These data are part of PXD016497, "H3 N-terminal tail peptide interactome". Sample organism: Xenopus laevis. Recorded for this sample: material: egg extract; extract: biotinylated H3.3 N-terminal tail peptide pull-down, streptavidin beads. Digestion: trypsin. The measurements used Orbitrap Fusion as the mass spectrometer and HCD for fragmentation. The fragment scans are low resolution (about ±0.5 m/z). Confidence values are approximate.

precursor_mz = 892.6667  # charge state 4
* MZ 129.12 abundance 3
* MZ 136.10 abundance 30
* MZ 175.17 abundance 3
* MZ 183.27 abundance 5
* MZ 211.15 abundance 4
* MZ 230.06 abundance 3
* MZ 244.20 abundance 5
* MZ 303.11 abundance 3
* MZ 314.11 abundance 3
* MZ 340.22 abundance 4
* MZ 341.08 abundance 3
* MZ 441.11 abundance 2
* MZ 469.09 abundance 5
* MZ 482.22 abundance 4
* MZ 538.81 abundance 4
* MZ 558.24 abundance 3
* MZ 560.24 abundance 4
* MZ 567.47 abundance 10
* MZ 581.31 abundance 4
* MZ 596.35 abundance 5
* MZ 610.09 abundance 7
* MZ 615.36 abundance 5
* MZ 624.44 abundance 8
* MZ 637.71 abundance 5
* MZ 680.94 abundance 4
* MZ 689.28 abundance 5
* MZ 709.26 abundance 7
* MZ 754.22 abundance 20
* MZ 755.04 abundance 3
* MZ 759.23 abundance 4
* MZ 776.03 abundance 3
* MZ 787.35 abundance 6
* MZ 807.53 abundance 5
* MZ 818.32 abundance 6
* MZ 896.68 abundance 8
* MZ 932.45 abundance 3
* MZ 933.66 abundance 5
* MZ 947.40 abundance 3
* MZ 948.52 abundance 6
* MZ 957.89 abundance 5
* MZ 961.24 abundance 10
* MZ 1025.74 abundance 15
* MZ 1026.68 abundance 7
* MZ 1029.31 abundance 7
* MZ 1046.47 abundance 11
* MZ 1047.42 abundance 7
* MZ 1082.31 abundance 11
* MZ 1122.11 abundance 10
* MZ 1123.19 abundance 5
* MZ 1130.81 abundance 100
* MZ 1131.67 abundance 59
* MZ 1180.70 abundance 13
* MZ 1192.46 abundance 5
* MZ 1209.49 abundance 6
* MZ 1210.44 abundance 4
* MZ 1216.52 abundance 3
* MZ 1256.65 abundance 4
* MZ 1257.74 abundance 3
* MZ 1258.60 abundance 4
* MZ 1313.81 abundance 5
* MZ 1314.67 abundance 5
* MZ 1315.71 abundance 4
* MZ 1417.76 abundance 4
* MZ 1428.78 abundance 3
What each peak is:
136.10 imm(Y)
175.17 y1+
314.11 b3-NH3+
558.24 b5-NH3+
560.24 y4+
689.28 y5+
754.22 y18+++
818.32 y6+
896.68 y14++
932.45 b8+
961.24 y15++
1025.74 y16++
1029.31 b9-NH3+
1046.47 b9+
1047.42 b9+ 13C
1082.31 y17++
1130.81 y18++
1192.46 b10-NH3+
1209.49 b10+
1210.44 b10+ 13C
1417.76 y11+
Top candidate: QAMEDLEDNYVPLEEFQVEQDKVEEKEQR
Match confidence: 99%
Other candidates: none found
Elemental formula: C152H235N39O58S
Error: +0.5 ppm
Precursor neutral mass: 3566.638 Da